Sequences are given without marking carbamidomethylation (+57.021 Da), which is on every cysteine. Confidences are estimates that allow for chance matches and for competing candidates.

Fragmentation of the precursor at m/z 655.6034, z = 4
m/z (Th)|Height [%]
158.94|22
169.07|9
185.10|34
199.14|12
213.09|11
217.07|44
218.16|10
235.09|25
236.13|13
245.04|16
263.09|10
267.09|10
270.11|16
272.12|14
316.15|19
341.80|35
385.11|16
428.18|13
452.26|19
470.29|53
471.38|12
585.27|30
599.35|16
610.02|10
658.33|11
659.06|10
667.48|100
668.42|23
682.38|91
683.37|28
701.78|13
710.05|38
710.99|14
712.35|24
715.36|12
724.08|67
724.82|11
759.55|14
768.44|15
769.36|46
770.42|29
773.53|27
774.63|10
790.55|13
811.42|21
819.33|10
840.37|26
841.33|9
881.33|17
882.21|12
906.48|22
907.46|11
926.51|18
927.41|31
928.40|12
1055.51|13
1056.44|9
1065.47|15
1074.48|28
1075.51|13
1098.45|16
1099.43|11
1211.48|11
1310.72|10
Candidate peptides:
- K(+8)VTSVVFHPSQDLVFSASPDATIR(+10) | 0.99
Modifications: a heavy SILAC label on K1 and a heavy SILAC label on R24
Chemical formula: C105[13C]12H185N25[15N]6O36
Error: +0.8 ppm
Explained intensity: 57%
Protein match: Pre-mRNA-processing factor 19 (PRPF19, Q9UMS4)
Position in protein: 266-289
Organism: Homo sapiens
Order taken from the database: K1-T3, V5-H8, P9-Q11, A21-I23
Labelled peaks: 169.07 -> b3++, 185.10 -> y1+, 341.80 -> y6++, 385.11 -> b7++ or y7++, 452.26 -> y4-H2O+, 470.29 -> y4+, 471.38 -> y4+ isotope, 585.27 -> y5+, 610.02 -> b11++, 658.33 -> b12-H2O++, 667.48 -> b12++, 682.38 -> y6+, 683.37 -> y6+ isotope, 701.78 -> y13++, 724.08 -> b13++, 769.36 -> y7+, 770.42 -> y7+ isotope, 773.53 -> b14++, 840.37 -> y8+, 841.33 -> y8+ isotope, 906.48 -> b8+, 907.46 -> b8+ isotope, 927.41 -> y9+, 928.40 -> y9+ isotope, 1074.48 -> y10+, 1098.45 -> y20++

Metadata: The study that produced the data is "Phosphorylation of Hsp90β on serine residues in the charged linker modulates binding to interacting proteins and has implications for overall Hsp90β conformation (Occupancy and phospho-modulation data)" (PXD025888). The specimen is from Homo sapiens. The spectra were recorded on Orbitrap Fusion. MS2 resolution: low (0.5 m/z tolerance).